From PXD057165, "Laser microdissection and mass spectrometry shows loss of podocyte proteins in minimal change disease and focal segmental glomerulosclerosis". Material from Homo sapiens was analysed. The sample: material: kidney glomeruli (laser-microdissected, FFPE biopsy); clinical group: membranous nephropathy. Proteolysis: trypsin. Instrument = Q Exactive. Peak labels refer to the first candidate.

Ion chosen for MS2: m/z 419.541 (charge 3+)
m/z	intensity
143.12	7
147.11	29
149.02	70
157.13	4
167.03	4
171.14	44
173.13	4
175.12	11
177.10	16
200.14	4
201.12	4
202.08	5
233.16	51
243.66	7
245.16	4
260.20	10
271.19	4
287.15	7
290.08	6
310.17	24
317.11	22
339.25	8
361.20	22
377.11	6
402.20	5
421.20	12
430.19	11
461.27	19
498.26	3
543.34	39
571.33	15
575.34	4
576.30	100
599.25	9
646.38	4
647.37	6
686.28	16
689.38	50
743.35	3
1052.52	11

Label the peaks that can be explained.
147.11: y1+
177.10: a2+
310.17: y2+
361.20: b3+
377.11: internal SC[Carbamidomethyl]E
421.20: y3-H2O+
543.34: a5+
571.33: b5+
599.25: y4+
686.28: y5+
1052.52: y8+

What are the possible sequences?
GFRPLSC[Carbamidomethyl]EYK [99%]